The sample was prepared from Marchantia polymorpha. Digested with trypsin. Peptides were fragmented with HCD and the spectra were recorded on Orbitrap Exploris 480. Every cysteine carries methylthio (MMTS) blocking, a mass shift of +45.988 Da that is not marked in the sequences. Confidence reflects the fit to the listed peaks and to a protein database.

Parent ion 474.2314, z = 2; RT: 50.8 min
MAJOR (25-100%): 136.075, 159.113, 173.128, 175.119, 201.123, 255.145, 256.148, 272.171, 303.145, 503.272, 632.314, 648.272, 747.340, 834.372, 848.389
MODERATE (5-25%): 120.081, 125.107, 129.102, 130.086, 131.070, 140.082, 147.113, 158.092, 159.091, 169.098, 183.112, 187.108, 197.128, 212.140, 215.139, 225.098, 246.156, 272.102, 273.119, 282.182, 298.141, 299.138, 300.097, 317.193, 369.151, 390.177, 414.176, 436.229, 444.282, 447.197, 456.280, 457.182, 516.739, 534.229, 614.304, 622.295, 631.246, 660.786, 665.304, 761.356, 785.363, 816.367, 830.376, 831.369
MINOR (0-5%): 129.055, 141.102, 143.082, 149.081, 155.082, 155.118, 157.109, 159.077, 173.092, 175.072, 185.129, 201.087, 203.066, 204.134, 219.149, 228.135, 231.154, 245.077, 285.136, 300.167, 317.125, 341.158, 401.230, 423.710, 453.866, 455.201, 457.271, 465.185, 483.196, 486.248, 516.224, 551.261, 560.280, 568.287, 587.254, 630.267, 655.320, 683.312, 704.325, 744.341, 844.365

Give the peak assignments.
* 175.119 = y1 +R
* 246.156 = y2 +A
* 317.193 = y3 +A
* 503.272 = y4 +W
* 632.314 = y5 +E
* 747.340 = y6 +D
* 834.372 = y7 +S
* 201.123 = b2 +LS
* 157.109 = y1-H2O
* 158.092 = y1-NH3
* 300.167 = y3-NH3
* 486.248 = y4-NH3
* 614.304 = y5-H2O
* 816.367 = y7-H2O
* 183.112 = b2-H2O
* 298.141 = b3-H2O
* 173.128 = a2
* 159.091 = imm(W)

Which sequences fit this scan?
LSDEWAAR
Posterior probability: 99%

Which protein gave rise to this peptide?
Uncharacterized protein (AXG93_492s1120, A0A176W5Y7), residues 130 to 137 (shared; other genes: 1).

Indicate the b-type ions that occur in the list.
b2.

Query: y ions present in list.
y1, y2, y3, y4, y5, y6 and y7.

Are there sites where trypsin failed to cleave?
None were missed.